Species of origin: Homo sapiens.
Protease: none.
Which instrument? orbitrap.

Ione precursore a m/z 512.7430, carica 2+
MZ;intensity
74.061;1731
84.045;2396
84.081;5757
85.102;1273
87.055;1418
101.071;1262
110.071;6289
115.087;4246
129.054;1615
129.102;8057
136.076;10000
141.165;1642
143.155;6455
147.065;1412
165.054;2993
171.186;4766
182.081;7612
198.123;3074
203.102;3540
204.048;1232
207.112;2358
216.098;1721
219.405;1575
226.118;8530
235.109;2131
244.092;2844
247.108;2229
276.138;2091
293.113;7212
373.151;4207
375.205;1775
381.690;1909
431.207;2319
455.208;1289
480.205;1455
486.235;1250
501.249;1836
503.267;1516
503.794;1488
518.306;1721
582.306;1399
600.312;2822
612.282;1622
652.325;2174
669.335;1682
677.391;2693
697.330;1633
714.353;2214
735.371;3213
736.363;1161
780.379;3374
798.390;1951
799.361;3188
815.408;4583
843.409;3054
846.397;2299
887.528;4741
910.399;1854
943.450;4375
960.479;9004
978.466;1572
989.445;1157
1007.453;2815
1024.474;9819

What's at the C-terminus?
Tyrosine, symbol Y.

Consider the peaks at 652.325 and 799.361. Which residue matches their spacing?
The separation is 147.036, consistent with methionine (M) with oxidation at residue mass 147.035.

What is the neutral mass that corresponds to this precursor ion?
The neutral mass is 1023.471 Da, from (m/z − 1.00728) × 2.

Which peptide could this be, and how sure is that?
PQM[Oxidation]KVNEY 99%

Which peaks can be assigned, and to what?
84.045 E-H2O immonium, 84.081 K-NH3 immonium, 87.055 N immonium, 101.071 Q immonium, 136.076 Y immonium, 182.081 y1, 198.123 a2, 226.118 b2, 293.113 y2-H2O, 373.151 b3, 375.205 int(M[Oxidation]KV), 455.208 y7-H2O++, 501.249 b4, 582.306 b5-H2O, 600.312 b5, 652.325 y5, 697.330 b6-NH3, 714.353 b6, 799.361 y6, 815.408 a7, 843.409 b7, 910.399 y7-NH3, 1024.474 precursor

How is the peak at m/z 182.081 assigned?
Ion: y1. m/z: 182.081. Corresponds to the last residue (Y), charge 1+.

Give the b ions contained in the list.
b2, b3, b4, b5, b6 and b7.